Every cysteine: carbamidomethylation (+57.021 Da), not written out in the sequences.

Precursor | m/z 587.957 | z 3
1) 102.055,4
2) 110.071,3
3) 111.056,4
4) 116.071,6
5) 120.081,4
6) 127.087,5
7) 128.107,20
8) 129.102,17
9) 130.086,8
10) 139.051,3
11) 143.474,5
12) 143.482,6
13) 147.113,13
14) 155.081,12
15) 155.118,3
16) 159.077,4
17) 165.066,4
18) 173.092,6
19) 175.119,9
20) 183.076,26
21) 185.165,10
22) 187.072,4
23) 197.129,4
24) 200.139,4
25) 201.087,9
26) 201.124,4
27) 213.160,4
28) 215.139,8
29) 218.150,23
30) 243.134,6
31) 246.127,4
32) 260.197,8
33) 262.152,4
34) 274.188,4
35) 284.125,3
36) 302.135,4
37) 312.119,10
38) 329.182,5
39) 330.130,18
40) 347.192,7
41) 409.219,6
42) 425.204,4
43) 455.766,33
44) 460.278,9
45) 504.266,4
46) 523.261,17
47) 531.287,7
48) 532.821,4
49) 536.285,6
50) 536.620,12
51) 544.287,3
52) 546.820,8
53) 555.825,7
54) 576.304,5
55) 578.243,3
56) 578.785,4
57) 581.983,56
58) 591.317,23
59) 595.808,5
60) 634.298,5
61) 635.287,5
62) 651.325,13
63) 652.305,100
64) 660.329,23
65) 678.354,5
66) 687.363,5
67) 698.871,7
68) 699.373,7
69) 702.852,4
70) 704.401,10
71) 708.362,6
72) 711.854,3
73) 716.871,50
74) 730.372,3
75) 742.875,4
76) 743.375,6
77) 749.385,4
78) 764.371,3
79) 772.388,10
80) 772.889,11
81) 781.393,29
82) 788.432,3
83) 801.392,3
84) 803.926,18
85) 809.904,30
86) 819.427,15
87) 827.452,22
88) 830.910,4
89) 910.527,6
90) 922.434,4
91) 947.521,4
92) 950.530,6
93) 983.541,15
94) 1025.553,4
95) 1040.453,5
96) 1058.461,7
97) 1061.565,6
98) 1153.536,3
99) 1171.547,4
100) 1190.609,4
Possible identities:
1. (ac)-TGELEENKDIMLEAK | 75%
Assigned peaks: 147.113 (y1+), 218.150 (y2+), 347.192 (y3+), 460.278 (y4+), 591.317 (y5+), 704.401 (y6+), 819.427 (y7+), 947.521 (y8+), 1061.565 (y9+), 531.287 (y9++), 1190.609 (y10+), 595.808 (y10++), 660.329 (y11++), 716.871 (y12++), 781.393 (y13++), 809.904 (y14++), 201.087 (b2+), 330.130 (b3+), 1058.461 (b9+), 1171.547 (b10+), 129.102 (y1-H2O+), 130.086 (y1-NH3+), 200.139 (y2-H2O+), 201.124 (y2-NH3+), 329.182 (y3-H2O+), 651.325 (y11-H2O++), 708.362 (y12-NH3++), 772.388 (y13-H2O++), 801.392 (y14-NH3++), 183.076 (b2-H2O+), 312.119 (b3-H2O+), 425.204 (b4-H2O+), 1040.453 (b9-H2O+), 1153.536 (b10-H2O+), 116.071 (a1+), 173.092 (a2+), 302.135 (a3+), 159.077 (internal GE-CO), 187.072 (internal GE), 215.139 (internal EL-CO), 243.134 (internal EL), 102.055 (Imm-E), 772.889 (y13-H2O++ 13C)

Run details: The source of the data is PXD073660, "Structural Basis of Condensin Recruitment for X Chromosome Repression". Organism of origin: Caenorhabditis elegans. Sample details: treatment: BS3 cross-linking; dose: 0.5 mM BS3; extract: in-gel trypsin digest of cross-linked bands. The proteins underwent trypsin digestion. These spectra were measured on Orbitrap Ascend.